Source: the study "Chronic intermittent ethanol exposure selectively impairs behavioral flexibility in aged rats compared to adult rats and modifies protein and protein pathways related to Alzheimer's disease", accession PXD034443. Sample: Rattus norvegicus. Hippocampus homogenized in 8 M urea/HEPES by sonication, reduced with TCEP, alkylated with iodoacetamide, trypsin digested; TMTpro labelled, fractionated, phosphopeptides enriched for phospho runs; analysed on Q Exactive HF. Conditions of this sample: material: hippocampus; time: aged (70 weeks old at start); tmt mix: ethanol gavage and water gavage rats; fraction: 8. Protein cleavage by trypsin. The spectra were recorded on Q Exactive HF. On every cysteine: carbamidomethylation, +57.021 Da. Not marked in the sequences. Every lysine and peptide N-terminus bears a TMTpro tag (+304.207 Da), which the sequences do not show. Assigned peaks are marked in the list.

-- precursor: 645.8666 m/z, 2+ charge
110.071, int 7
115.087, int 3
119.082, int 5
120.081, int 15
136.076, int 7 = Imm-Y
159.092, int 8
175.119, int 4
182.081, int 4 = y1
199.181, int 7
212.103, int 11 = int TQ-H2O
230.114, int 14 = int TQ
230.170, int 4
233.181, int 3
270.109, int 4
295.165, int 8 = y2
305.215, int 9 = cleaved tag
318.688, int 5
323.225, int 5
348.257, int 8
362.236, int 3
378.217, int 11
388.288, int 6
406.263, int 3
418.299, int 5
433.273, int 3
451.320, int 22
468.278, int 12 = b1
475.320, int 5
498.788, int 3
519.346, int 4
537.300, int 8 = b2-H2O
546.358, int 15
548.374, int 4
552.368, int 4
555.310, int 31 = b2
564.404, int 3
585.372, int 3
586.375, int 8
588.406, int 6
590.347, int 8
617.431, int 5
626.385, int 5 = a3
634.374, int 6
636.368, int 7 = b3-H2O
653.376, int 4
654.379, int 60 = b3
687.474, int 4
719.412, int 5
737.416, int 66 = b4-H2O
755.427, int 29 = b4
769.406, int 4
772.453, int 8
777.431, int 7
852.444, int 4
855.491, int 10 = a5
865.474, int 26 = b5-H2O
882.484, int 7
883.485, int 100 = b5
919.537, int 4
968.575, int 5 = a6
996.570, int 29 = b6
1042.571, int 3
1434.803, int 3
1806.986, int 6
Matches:
1) YSVTQLIY (0.99)
Modified residues: only the fixed ones; Theoretical neutral mass: 1289.7192 Da; Matched intensity: 62%; Precursor neutral mass: 1289.719 Da; Residues whose order the peaks leave open: none